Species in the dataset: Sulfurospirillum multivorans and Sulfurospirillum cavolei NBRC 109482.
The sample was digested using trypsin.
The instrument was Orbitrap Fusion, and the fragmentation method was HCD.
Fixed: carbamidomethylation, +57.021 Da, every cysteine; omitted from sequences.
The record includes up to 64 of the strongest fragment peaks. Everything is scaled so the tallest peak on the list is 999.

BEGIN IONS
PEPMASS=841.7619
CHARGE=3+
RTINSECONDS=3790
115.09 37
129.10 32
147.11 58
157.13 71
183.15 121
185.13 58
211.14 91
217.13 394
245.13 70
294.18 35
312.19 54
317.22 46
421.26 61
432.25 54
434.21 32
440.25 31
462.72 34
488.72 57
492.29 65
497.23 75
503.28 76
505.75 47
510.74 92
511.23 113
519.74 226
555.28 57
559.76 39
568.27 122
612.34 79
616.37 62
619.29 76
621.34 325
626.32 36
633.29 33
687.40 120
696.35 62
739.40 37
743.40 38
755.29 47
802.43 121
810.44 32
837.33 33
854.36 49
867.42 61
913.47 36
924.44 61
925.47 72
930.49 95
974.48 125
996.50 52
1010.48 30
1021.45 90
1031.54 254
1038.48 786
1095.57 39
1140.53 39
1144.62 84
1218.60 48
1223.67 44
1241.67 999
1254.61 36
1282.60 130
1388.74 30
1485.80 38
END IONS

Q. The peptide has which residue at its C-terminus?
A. Lysine, K.

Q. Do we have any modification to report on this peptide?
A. Yes. Modification(s): oxidation on M7.

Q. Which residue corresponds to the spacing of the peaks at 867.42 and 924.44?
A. The residue mass of glycine (G) is 57.02, which matches the gap of 57.02.

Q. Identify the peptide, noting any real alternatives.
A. AIVHAGM(ox)GNGNPFPLTQDALADAVK
Match probability: 99%
Competing matches: none close

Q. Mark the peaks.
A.
y1 +K: 147.11
y3 +AV: 317.22
y4 +D: 432.25
y5 +A: 503.28
y6 +L: 616.37
y7 +A: 687.40
y8 +D: 802.43
y9 +Q: 930.49
y10 +T: 1031.54
y11 +L: 1144.62
y12 +P: 1241.67
y12(2+): 621.34
y13 +F: 1388.74
y14 +P: 1485.80
y14(2+): 743.40
b2 +AI: 185.13
b4 +VH: 421.26
b5 +A: 492.29
b7 +GM(ox): 696.35
b9 +GN: 867.42
b9(2+): 434.21
b10 +G: 924.44
b10(2+): 462.72
b11 +N: 1038.48
b11(2+): 519.74
b12(2+) +P: 568.27
b13 +F: 1282.60
y1-H2O: 129.10
y9-NH3: 913.47
y12-H2O: 1223.67
y12-H2O(2+): 612.34
b11-CH4SO: 974.48
b11-NH3: 1021.45
b11-H2O(2+): 510.74
b11-NH3(2+): 511.23
b12-NH3(2+): 559.76
b13-CH4SO: 1218.60
b13-NH3(2+): 633.29
a2: 157.13
a11: 1010.48
a13: 1254.61
PL-CO internal: 183.15
PL internal: 211.14
PF-CO internal: 217.13
PF internal: 245.13
PLT-H2O internal: 294.18
PLT internal: 312.19
PLTQ internal: 440.25
PLTQD internal: 555.28
PLTQDA internal: 626.32